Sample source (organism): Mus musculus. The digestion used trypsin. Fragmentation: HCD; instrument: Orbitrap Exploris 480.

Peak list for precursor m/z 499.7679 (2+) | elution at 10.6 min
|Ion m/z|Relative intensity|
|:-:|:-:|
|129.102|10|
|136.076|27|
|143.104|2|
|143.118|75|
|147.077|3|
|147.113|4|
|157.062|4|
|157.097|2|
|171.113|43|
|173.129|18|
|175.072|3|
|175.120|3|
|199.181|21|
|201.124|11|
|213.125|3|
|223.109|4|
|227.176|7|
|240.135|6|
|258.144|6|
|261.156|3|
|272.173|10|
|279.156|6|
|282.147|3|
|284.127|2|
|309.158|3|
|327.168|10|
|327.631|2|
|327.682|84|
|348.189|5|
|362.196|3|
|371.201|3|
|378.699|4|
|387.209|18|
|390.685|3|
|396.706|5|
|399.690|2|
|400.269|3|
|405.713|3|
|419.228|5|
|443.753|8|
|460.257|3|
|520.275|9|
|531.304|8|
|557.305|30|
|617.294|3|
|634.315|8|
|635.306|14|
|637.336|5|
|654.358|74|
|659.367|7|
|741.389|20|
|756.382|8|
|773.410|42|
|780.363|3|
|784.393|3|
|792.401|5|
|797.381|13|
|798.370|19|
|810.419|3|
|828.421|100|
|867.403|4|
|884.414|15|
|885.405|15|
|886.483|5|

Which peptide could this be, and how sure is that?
{"AVSSPPTSPR": "confident"}

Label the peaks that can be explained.
175.120 y1, 272.173 y2, 460.257 y4, 557.305 y5, 279.156 y5^2, 654.358 y6, 327.682 y6^2, 741.389 y7, 371.201 y7^2, 828.421 y8, 171.113 b2, 258.144 b3, 637.336 y6-NH3, 362.196 y7-H2O^2, 810.419 y8-H2O, 405.713 y8-H2O^2, 240.135 b3-H2O, 327.168 b4-H2O, 143.118 a2, 147.077 int. SS-CO, 157.062 int. SS-H2O, 175.072 int. SS, 282.147 int. SPP

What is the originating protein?
Signal recognition particle subunit SRP72 (Srp72, F8VQC1), residues 618 to 627.